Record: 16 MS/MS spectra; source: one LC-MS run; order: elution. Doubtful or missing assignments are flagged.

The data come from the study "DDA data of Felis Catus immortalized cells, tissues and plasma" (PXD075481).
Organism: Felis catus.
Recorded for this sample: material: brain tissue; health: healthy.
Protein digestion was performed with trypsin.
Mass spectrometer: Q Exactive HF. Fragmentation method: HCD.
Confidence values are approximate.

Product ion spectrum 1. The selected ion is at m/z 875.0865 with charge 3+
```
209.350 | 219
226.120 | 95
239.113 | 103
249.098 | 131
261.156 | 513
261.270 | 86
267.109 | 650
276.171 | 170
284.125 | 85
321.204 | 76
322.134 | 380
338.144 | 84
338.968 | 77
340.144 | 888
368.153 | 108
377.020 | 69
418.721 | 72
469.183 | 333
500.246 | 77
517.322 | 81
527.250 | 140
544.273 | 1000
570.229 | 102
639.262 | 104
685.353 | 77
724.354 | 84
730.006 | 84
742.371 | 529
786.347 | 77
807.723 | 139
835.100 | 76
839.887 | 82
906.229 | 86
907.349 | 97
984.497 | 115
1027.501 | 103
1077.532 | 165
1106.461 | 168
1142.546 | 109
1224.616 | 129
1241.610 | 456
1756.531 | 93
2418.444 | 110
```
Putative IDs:
- MAHETSYSAQFKGEANKPTPADNK at M+1, good
Ion assignments: 239.113 -> int(HE-CO); 249.098 -> int(HE-H2O); 261.156 -> y_2; 267.109 -> int(HE); 276.171 -> int(FK); 284.125 -> int(PAD); 322.134 -> b_3-H2O; 338.144 -> int(AHE); 340.144 -> b_3; 368.153 -> int(HET); 469.183 -> b_4; 527.250 -> y_5-NH3; 544.273 -> y_5; 570.229 -> b_5; 639.262 -> b_6-H2O; 685.353 -> y_13++; 724.354 -> y_7-H2O; 742.371 -> y_7; 907.349 -> b_8; 984.497 -> y_9; 1077.532 -> y_20++; 1106.461 -> b_10; 1241.610 -> y_12

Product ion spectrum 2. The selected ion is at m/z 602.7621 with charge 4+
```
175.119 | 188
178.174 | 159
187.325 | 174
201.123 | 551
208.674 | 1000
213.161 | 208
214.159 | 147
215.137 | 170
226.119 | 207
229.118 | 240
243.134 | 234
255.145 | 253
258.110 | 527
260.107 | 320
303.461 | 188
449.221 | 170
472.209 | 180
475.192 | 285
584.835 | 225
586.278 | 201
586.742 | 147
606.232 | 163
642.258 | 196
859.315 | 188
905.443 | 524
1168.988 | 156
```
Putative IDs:
- MQAQM(ox)QMQLQGGDGDGGAHGHHV at M+2, tentative
- M(ox)QAQMQMQLQGGDGDGGAHGHHV at M+2, speculative
- MQAQMQM(ox)QLQGGDGDGGAHGHHV at M+2, speculative
These differ only in where the modification sits.
Ion assignments for the first candidate: 255.145 -> y_2; 260.107 -> b_2; 449.221 -> y_4; 472.209 -> y_10++; 475.192 -> int(QAQM(ox)); 586.278 -> y_5; 586.742 -> y_13++; 606.232 -> b_5; 642.258 -> y_14-NH3++

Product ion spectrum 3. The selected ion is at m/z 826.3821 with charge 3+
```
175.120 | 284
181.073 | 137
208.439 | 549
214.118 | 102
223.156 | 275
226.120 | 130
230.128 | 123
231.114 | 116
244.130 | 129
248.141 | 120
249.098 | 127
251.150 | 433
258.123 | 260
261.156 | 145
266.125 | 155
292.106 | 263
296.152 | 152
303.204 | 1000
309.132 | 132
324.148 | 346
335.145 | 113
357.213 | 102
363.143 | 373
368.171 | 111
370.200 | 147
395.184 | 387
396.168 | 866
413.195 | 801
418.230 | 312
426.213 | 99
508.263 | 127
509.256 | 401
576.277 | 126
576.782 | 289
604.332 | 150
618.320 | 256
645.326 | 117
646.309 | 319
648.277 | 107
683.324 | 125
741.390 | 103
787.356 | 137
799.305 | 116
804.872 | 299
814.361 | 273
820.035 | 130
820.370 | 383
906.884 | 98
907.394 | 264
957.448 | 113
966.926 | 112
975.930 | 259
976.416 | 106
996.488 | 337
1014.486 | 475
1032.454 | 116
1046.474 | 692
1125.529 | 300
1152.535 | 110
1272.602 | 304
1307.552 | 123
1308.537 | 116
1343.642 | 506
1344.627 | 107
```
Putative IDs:
- QFHLHWGTSDDHGSEHSVDGVK at M+2, good
Ion assignments: 223.156 -> int(HL-CO); 248.141 -> a_2; 251.150 -> int(HL); 258.123 -> b_2-H2O; 296.152 -> int(HW-CO); 303.204 -> y_3; 324.148 -> int(HW); 395.184 -> b_3-H2O; 396.168 -> b_3-NH3; 413.195 -> b_3; 418.230 -> y_4; 508.263 -> b_4-H2O; 509.256 -> b_4-NH3; 576.277 -> y_11++; 576.782 -> y_11++ isotope; 604.332 -> y_6; 645.326 -> b_5-H2O; 646.309 -> b_5-NH3; 741.390 -> y_7; 820.035 -> p-NH3+++; 820.370 -> p-NH3+++ isotope; 906.884 -> y_17++; 996.488 -> y_10-H2O; 1014.486 -> y_10; 1307.552 -> b_11-NH3

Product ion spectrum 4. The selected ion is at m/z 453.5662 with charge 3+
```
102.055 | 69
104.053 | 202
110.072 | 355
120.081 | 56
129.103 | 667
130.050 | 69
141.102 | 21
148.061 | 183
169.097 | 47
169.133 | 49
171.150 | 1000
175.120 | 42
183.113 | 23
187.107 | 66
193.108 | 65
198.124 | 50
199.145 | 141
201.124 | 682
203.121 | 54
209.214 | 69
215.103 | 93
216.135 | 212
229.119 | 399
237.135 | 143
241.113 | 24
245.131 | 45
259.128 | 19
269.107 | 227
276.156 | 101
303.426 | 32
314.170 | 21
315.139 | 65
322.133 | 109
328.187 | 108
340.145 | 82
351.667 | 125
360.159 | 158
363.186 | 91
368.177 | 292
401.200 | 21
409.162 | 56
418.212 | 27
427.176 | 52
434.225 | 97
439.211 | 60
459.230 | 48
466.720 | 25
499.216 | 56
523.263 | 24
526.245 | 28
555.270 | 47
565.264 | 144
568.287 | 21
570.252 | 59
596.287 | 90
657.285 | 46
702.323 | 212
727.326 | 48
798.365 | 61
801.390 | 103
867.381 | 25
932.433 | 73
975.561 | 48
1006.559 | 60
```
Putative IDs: no peptide assigned

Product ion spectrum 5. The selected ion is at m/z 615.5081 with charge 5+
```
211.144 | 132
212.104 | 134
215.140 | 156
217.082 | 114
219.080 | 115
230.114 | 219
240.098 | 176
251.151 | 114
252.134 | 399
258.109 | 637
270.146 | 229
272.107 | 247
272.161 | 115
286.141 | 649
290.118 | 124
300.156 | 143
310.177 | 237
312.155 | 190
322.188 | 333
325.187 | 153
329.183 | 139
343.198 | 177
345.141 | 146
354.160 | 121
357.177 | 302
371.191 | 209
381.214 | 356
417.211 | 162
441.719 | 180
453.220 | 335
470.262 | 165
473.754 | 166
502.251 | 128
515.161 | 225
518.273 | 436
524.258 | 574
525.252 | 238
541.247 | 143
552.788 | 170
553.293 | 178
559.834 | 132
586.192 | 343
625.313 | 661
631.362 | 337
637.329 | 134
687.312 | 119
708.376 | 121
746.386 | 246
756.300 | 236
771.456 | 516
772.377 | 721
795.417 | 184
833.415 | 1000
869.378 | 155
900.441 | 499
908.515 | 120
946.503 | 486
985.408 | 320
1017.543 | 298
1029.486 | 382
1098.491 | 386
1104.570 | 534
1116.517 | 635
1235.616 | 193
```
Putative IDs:
- VADALTQAVAHM(ox)DDLPTAMSALSDLHAYK at M+2, good
- VADALTQAVAHMDDLPTAM(ox)SALSDLHAYK at M+2, speculative
These differ only in where the modification sits.
Ion assignments for the first candidate: 252.134 -> int(PTA-H2O); 258.109 -> int(ADA); 270.146 -> int(PTA); 272.107 -> int(AMS-H2O); 272.161 -> int(SAL); 286.141 -> b_3; 290.118 -> int(AMS); 300.156 -> int(DAL); 310.177 -> y_2; 322.188 -> int(LHA); 325.187 -> int(LTQ-H2O); 329.183 -> a_4; 343.198 -> int(LTQ); 357.177 -> b_4; 371.191 -> int(ADAL); 381.214 -> y_3; 417.211 -> y_7++; 470.262 -> b_5; 473.754 -> y_8++; 502.251 -> y_14+++; 518.273 -> y_4; 552.788 -> y_10++; 553.293 -> b_6-H2O; 631.362 -> y_5; 746.386 -> y_6; 833.415 -> y_7; 946.503 -> y_8; 1017.543 -> y_9; 1104.570 -> y_10; 1235.616 -> y_11

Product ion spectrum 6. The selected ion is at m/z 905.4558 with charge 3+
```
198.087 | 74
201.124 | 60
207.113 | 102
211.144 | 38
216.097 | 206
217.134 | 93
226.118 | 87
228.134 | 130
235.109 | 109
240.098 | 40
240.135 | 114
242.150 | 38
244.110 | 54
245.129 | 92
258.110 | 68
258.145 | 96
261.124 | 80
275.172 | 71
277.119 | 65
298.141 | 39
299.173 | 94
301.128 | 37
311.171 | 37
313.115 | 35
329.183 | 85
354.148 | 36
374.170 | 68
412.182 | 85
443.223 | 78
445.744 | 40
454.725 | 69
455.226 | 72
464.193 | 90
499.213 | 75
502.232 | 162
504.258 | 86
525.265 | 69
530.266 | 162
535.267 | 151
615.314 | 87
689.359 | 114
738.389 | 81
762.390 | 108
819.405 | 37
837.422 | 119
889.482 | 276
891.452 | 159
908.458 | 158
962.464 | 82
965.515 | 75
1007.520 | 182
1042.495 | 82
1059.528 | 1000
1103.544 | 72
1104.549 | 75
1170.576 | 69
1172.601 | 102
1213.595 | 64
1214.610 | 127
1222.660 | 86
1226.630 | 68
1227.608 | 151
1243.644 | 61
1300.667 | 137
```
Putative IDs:
- APSAGADGPLAVYGWGALPAENISLC(cam)R at M+1, firm
Ion assignments: 198.087 -> int(SAG-H2O); 201.124 -> int(IS); 211.144 -> int(PL); 216.097 -> int(SAG); 228.134 -> a_3; 242.150 -> int(GAL); 244.110 -> int(GW); 298.141 -> int(PAE); 301.128 -> int(GWG); 412.182 -> int(PAEN); 455.226 -> b_6; 464.193 -> int(YGWG); 499.213 -> int(PSAGAD); 525.265 -> int(PAENI); 530.266 -> y_9++; 535.267 -> y_4; 762.390 -> y_6; 819.405 -> b_10-H2O; 837.422 -> b_10; 891.452 -> y_7; 908.458 -> b_11; 962.464 -> y_8; 1007.520 -> b_12; 1042.495 -> y_9-NH3; 1059.528 -> y_9; 1170.576 -> b_13; 1172.601 -> y_10; 1226.630 -> y_11-NH3; 1227.608 -> b_14; 1243.644 -> y_11; 1300.667 -> y_12

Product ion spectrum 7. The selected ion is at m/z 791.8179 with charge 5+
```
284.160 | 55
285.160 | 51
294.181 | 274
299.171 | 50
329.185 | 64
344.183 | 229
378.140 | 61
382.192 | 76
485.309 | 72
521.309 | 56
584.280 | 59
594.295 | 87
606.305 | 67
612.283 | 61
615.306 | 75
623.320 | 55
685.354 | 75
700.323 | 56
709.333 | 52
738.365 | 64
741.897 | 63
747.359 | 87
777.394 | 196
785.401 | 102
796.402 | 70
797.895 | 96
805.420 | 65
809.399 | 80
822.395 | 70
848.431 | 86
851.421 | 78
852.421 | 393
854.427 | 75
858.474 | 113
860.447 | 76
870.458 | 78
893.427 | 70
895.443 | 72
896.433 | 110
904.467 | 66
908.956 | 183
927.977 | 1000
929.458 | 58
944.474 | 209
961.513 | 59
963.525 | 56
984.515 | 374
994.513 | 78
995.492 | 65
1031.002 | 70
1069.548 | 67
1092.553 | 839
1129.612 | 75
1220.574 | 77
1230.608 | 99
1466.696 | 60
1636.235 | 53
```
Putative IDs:
- FLKDQDFLAGPHISVADLVAITELMHPVSAGC(cam)QVFK at M+1, firm
Ion assignments: 284.160 -> int(PVS); 294.181 -> y_2; 344.183 -> int(ITE); 382.192 -> int(LMH); 521.309 -> y_4; 606.305 -> y_16+++; 615.306 -> y_11++; 685.354 -> b_12++; 738.365 -> y_6; 741.897 -> b_13++; 747.359 -> b_6; 785.401 -> b_14++; 809.399 -> y_7; 852.421 -> y_15++; 870.458 -> b_16++; 896.433 -> y_8; 908.956 -> y_16++; 927.977 -> b_17++; 944.474 -> y_17++; 984.515 -> b_18++; 995.492 -> y_9; 1069.548 -> b_20++; 1092.553 -> y_10

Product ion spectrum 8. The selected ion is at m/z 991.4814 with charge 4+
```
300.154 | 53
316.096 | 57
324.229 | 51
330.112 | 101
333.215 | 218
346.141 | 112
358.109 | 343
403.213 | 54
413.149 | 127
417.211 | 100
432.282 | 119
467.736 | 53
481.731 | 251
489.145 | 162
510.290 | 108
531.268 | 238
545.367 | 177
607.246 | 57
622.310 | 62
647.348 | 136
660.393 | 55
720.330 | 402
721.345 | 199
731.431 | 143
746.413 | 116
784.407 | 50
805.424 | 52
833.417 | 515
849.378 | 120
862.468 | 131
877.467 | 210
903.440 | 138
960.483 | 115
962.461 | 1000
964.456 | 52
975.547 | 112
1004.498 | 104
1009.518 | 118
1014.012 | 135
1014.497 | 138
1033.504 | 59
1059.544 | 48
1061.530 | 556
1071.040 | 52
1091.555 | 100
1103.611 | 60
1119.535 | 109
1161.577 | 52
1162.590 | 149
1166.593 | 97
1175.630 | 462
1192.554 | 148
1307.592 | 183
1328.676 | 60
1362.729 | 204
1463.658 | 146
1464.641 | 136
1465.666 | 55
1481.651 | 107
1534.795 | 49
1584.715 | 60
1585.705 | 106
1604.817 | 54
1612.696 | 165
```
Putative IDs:
- DGRDYIIEVMDSSMPLIGEHVEEDKQLMADLVVSK at M+1, good
Ion assignments: 300.154 -> int(IGE); 324.229 -> int(PLI); 333.215 -> y_3; 346.141 -> int(VMD); 417.211 -> b_7++; 432.282 -> y_4; 481.731 -> b_8++; 510.290 -> int(PLIGE); 531.268 -> b_9++; 545.367 -> y_5; 607.246 -> b_5; 647.348 -> int(PLIGEH); 660.393 -> y_6; 720.330 -> b_6; 731.431 -> y_7; 805.424 -> a_7; 833.417 -> b_7; 862.468 -> y_8; 962.461 -> b_8; 975.547 -> y_9; 1014.012 -> y_18++; 1061.530 -> b_9; 1103.611 -> y_10; 1175.630 -> y_21++; 1192.554 -> b_10; 1307.592 -> b_11; 1463.658 -> b_13-H2O; 1464.641 -> b_13-NH3; 1481.651 -> b_13; 1604.817 -> y_14; 1612.696 -> b_14

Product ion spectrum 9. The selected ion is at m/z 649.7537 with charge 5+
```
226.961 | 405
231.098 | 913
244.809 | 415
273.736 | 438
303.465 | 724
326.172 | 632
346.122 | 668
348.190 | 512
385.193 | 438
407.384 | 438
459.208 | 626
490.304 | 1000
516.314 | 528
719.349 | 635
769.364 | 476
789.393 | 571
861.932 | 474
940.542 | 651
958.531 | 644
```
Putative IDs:
- TEDLIQSVLTEVEAQTIEELKQQKPFVK at M+1, tentative
Ion assignments: 231.098 -> b_2; 346.122 -> b_3; 459.208 -> b_4; 490.304 -> y_4; 958.531 -> y_16++

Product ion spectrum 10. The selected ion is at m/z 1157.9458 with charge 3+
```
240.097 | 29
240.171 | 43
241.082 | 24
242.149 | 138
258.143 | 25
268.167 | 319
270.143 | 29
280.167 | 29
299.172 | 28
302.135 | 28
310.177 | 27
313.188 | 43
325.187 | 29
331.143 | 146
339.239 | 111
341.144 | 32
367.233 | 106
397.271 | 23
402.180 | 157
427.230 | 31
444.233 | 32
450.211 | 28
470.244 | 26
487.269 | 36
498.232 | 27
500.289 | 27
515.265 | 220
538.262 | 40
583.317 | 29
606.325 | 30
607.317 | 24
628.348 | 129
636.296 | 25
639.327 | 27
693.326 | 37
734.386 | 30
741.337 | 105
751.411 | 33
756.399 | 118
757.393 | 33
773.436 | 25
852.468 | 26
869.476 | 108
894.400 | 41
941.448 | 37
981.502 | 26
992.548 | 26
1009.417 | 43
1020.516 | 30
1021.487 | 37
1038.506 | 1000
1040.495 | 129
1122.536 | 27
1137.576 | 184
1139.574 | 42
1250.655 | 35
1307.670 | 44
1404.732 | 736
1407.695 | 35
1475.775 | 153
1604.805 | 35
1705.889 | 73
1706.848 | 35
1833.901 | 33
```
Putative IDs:
- AMQALLQIQQGLQTLQTEAPGLVPSLGSFGMSR at M+1, fair
- AMQALLQIQ(deam)QGLQTLQTEAPGLVPSLGSFGMSR, speculative
- AMQALLQIQQ(deam)GLQTLQTEAPGLVPSLGSFGMSR, speculative
- AMQALLQIQQGLQ(deam)TLQTEAPGLVPSLGSFGMSR, speculative
Either deamidation, or the instrument picked a heavier isotope.
Ion assignments for the first candidate: 242.149 -> int(LQ); 258.143 -> int(SLG); 268.167 -> int(PGL); 299.172 -> int(QGL); 302.135 -> int(TEA); 313.188 -> int(QAL); 331.143 -> b_3; 367.233 -> int(PGLV); 402.180 -> b_4; 427.230 -> int(IQQG); 450.211 -> y_4; 487.269 -> a_5; 498.232 -> b_5-NH3; 515.265 -> b_5; 628.348 -> b_6; 741.337 -> y_7; 756.399 -> b_7; 852.468 -> b_8-NH3; 869.476 -> b_8; 941.448 -> y_9; 1021.487 -> y_10-NH3; 1038.506 -> y_10; 1137.576 -> y_11; 1250.655 -> y_12; 1307.670 -> y_13; 1404.732 -> y_14; 1475.775 -> y_15; 1604.805 -> y_16; 1705.889 -> y_17; 1833.901 -> y_18

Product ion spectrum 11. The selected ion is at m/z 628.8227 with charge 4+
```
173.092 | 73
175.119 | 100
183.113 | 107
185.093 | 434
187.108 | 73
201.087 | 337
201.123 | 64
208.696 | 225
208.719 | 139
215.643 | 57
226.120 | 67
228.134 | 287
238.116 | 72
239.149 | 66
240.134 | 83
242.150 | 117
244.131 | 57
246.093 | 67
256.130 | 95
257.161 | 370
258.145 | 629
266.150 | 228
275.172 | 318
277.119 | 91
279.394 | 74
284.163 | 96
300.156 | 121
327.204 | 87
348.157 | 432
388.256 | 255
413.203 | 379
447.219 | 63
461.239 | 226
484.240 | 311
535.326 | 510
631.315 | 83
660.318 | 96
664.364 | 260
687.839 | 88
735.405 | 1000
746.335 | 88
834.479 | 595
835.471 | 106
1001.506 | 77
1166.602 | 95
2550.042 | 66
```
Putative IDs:
- GVAPSVEAFDKLMNSMVAEFLQK at M+1, fair
- GVAPSVEAFDKLMN(deam)SMVAEFLQK, speculative
Either deamidation, or the instrument picked a heavier isotope.
Ion assignments for the first candidate: 173.092 -> int(EA-CO); 185.093 -> int(PS); 187.108 -> int(SV); 201.087 -> int(EA); 228.134 -> b_3; 242.150 -> int(LQ); 244.131 -> int(DK); 246.093 -> int(MN); 256.130 -> int(APS); 257.161 -> y_2-H2O; 258.145 -> y_2-NH3; 266.150 -> int(PSV-H2O); 275.172 -> y_2; 277.119 -> int(EF); 284.163 -> int(PSV); 300.156 -> int(VEA); 348.157 -> int(EAF); 388.256 -> y_3; 413.203 -> int(PSVE); 461.239 -> int(AEFL); 484.240 -> int(PSVEA); 535.326 -> y_4; 631.315 -> int(PSVEAF); 664.364 -> y_5; 735.405 -> y_6; 834.479 -> y_7; 1166.602 -> y_10

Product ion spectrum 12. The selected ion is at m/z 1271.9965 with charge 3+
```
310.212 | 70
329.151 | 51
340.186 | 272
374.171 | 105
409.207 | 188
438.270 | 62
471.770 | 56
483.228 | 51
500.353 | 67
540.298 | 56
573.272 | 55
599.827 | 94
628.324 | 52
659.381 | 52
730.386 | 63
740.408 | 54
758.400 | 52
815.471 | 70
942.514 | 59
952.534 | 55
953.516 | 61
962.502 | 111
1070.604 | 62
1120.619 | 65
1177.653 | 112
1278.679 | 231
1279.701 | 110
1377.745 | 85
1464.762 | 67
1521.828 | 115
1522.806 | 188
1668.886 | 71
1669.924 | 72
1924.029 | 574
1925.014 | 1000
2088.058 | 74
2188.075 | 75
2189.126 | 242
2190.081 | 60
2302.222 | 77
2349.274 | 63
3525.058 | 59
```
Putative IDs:
- FPELSLALAQAGAEILTYPSAFGSVTGPAHWEVLLR at M+2, fair
- FPELSLALAQ(deam)AGAEILTYPSAFGSVTGPAHWEVLLR at M+1, speculative
Either deamidation, or the instrument picked a heavier isotope.
Ion assignments for the first candidate: 340.186 -> int(PEL); 374.171 -> b_3; 500.353 -> y_4; 540.298 -> int(PELSL); 740.408 -> b_7-H2O; 758.400 -> b_7; 815.471 -> y_6; 942.514 -> b_9; 952.534 -> y_7; 953.516 -> y_18-H2O++; 962.502 -> y_18++; 1070.604 -> b_10; 1120.619 -> y_9; 1177.653 -> y_10; 1278.679 -> y_11; 1377.745 -> y_12; 1464.762 -> y_13; 1521.828 -> y_14; 1668.886 -> y_15; 1924.029 -> y_18; 2188.075 -> y_20

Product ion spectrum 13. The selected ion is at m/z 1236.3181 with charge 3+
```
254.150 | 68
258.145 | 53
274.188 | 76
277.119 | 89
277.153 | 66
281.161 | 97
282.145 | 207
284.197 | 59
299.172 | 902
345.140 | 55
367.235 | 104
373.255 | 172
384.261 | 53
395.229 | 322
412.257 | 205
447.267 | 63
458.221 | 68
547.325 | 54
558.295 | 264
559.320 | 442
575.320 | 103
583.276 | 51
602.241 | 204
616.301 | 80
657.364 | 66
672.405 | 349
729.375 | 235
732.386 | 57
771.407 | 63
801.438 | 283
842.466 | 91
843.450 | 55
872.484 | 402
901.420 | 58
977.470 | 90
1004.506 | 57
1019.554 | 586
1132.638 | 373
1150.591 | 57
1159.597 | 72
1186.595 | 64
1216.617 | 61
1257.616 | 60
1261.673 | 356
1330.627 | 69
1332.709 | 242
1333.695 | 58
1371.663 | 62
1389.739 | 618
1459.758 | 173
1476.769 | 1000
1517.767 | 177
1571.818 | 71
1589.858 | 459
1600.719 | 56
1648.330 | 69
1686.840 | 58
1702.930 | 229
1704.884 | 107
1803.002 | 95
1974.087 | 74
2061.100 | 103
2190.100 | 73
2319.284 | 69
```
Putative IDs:
- QAVLYVDSQEAALKESGDVLLSGAEIFAELGEVVR at M+1, fair
Ion assignments: 258.145 -> int(KE); 274.188 -> y_2; 277.153 -> int(LY); 281.161 -> b_3-H2O; 282.145 -> b_3-NH3; 284.197 -> int(AVL); 299.172 -> b_3; 345.140 -> int(SQE); 373.255 -> y_3; 384.261 -> a_4; 395.229 -> b_4-NH3; 412.257 -> b_4; 547.325 -> a_5; 558.295 -> b_5-NH3; 559.320 -> y_5; 575.320 -> b_5; 657.364 -> b_6-NH3; 672.405 -> y_6; 771.407 -> b_7-H2O; 801.438 -> y_7; 843.450 -> y_16-NH3++; 872.484 -> y_8; 1004.506 -> b_9; 1019.554 -> y_9; 1132.638 -> y_10; 1150.591 -> b_22-NH3++; 1257.616 -> b_12-H2O; 1261.673 -> y_11; 1332.709 -> y_12; 1371.663 -> b_13-NH3; 1389.739 -> y_13; 1459.758 -> y_14-NH3; 1476.769 -> y_14; 1517.767 -> b_29++; 1589.858 -> y_15; 1702.930 -> y_16; 2061.100 -> y_20

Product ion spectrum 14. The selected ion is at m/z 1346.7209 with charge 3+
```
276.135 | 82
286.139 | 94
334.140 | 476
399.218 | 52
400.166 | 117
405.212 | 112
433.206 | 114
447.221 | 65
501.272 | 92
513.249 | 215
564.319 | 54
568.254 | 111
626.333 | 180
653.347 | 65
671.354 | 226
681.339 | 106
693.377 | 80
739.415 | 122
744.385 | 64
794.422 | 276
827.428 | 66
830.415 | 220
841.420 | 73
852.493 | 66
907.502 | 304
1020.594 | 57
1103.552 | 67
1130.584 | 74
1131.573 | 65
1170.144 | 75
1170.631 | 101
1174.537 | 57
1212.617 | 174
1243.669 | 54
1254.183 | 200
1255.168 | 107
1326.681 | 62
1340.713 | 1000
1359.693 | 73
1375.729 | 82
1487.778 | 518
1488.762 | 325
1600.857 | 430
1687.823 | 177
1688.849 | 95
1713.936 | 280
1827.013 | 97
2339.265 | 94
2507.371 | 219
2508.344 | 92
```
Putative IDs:
- FADVLGLEEEALGSVPAPAC(cam)ALLLLFPLTAQHENFRK at M+1, good
Ion assignments: 286.139 -> int(ADV); 334.140 -> b_3; 400.166 -> int(APAC(cam)); 405.212 -> a_4; 433.206 -> b_4; 513.249 -> int(PAC(cam)AL); 564.319 -> y_4; 568.254 -> int(PAPAC(cam)A); 626.333 -> int(PAC(cam)ALL); 693.377 -> y_5; 744.385 -> y_12++; 827.428 -> b_8-H2O; 830.415 -> y_6; 1130.584 -> y_9; 1170.144 -> y_20++; 1243.669 -> y_10; 1254.183 -> y_22++; 1326.681 -> b_13-H2O; 1340.713 -> y_11; 1375.729 -> y_25++; 1487.778 -> y_12; 1600.857 -> y_13; 1713.936 -> y_14; 1827.013 -> y_15; 2339.265 -> y_20; 2507.371 -> y_22

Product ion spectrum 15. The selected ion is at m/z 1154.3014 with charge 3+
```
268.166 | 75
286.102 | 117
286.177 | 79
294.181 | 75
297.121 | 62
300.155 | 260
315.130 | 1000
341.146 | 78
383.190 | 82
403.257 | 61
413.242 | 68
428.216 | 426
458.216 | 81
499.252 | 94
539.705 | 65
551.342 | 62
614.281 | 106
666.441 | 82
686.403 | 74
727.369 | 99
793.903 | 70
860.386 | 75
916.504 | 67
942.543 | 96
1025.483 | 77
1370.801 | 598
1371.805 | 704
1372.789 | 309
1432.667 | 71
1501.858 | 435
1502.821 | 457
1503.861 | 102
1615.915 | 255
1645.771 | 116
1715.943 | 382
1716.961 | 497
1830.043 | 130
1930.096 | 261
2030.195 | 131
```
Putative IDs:
- DAQIADILSTSESVVTITIMPAFIFEHIIKR at M+2, good
Ion assignments: 268.166 -> int(SVV-H2O); 286.177 -> int(SVV); 297.121 -> b_3-H2O; 300.155 -> int(IAD); 315.130 -> b_3; 413.242 -> int(IADI); 428.216 -> b_4; 499.252 -> b_5; 614.281 -> b_6; 666.441 -> y_5; 727.369 -> b_7; 942.543 -> y_7; 1370.801 -> y_11; 1371.805 -> y_11 isotope; 1501.858 -> y_12; 1715.943 -> y_14; 1930.096 -> y_16

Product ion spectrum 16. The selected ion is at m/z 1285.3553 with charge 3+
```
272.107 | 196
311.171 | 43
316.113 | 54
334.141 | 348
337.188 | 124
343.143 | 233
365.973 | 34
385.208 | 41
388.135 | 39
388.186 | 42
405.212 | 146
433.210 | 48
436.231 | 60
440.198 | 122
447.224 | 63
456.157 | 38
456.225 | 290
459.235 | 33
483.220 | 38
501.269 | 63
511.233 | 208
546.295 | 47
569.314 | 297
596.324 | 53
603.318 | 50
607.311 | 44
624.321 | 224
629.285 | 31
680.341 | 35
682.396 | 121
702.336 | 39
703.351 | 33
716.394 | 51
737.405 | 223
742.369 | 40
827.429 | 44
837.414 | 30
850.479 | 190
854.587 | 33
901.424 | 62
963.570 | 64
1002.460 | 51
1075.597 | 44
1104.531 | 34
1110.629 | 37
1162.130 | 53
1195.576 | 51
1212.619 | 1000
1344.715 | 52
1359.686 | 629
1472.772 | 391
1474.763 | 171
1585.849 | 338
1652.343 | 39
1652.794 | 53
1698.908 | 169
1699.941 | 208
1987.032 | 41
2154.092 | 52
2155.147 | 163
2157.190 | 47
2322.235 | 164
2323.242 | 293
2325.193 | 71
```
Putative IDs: no reliable match